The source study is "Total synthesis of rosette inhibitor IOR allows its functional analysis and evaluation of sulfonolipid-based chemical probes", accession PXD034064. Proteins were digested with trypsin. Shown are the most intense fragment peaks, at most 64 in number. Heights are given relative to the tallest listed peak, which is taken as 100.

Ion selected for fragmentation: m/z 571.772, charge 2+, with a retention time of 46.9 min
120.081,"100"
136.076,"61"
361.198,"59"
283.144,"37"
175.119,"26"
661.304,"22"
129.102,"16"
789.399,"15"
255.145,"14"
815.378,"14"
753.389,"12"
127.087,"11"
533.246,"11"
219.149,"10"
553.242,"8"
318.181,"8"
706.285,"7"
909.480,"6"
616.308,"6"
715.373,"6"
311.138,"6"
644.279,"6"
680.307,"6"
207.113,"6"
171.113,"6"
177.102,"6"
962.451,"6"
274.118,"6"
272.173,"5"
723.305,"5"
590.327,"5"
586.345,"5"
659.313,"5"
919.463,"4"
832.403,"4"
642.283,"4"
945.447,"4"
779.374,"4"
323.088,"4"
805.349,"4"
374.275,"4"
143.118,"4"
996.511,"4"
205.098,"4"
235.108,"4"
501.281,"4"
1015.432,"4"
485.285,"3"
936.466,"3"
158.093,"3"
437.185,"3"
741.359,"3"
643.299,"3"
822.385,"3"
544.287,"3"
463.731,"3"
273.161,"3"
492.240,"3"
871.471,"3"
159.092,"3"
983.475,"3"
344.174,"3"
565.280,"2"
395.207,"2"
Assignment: YFK(+43.01)QGDWR
Match probability: 90%
Mods: carbamylation on K3; Elemental formula: C53H71N15O14; Monoisotopic mass: 1141.5305 Da; Source protein: 3-methyl-2-oxobutanoate dehydrogenase (2-methylpropanoyl-transferring) (GCM10007049_32860, A0A918QAA8); Protein positions: 66-73; Taxon: Echinicola pacifica; Observed mass: 1141.529 Da; Residues the ladder does not order: Y1-F2, G5-D6
Annotation: y(1) 175.119, y(2) 361.198, y(4) 533.246, y(5) 661.304, y(6) 832.403, b(2) 311.138, y(1)-17 158.093, y(2)-17 344.174, y(5)-18 643.299, y(5)-17 644.279, y(6)-17 815.378, y(7)-17 962.451, a(2) 283.144, imm. F 120.081, imm. Y 136.076, imm. W 159.092